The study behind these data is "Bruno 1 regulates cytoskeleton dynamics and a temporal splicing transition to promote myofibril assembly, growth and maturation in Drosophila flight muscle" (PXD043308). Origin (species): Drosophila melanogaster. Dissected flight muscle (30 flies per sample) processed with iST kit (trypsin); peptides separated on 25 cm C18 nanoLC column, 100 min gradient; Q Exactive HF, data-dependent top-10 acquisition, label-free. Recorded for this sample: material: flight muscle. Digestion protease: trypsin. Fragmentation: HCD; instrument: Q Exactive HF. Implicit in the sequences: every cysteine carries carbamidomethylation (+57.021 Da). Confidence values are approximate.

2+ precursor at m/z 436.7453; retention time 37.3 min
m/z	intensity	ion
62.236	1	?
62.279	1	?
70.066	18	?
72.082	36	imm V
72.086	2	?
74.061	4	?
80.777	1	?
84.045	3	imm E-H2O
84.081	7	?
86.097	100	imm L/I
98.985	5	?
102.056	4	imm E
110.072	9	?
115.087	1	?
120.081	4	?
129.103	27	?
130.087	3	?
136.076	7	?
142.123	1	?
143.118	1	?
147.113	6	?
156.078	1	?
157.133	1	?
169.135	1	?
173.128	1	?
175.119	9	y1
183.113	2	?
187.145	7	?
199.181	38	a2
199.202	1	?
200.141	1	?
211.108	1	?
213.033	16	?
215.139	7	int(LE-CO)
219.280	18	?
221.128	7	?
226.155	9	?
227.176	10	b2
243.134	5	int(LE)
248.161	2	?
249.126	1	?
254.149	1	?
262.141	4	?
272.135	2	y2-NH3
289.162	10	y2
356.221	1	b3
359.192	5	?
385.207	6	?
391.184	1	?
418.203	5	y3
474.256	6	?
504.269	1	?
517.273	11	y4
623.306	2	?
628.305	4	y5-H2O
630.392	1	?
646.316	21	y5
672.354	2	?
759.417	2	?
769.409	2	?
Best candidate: LLEVENR, 98%
Mods: none
Elemental formula: C37H65N11O13
Calculated monoisotopic mass: 871.4763 Da
Share of listed intensity explained: 57%
Bond coverage: 5 of 6
Organism: Drosophila melanogaster
Observed mass: 871.476 Da
Stretches of unproven order: none